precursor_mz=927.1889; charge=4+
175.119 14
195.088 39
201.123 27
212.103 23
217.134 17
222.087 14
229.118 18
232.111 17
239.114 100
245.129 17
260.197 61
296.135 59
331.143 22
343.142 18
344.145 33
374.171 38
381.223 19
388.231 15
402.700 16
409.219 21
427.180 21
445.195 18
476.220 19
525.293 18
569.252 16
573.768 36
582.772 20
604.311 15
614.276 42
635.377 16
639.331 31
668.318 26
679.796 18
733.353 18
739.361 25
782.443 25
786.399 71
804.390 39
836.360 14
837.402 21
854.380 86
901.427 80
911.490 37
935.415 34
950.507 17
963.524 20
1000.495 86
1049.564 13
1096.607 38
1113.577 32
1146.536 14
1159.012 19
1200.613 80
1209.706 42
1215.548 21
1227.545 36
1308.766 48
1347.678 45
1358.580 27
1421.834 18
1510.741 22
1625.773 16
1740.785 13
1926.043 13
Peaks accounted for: 1000.495 (y8), 1200.613 (y10), 901.427 (y7), 786.399 (y6), 1347.678 (y11), 804.390 (b7), 573.768 (b10-H2O^2+), 344.145 (int. LDD), 1113.577 (y9), 639.331 (y5), 331.143 (int. AMQ), 1510.741 (y12), 582.772 (b10^2+), 733.353 (b6), 525.293 (y4), 445.195 (int. DDLT), 402.700 (b7^2+), 1625.773 (y13), 604.311 (b5), 388.231 (y3), 1146.536 (b10-H2O), 175.119 (y1), 1740.785 (y14)
Interpretation: M[Oxidation]KQTVEAMQTILDDLTMDDYFSIVDFNHNVR (confidence 99%)
Theoretical neutral mass: 3704.7161 Da; Intensity explained: 39%; Backbone bonds with an ion: 17 of 30; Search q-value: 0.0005; Order not shown by the fragments: M1-V5, M8-T10, I11-M17, N29-V30

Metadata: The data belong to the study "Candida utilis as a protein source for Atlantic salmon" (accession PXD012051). Taxon: Salmo salar. Experimental condition: material: blood plasma. The proteins underwent trypsin digestion. Acquisition instrument: Q Exactive.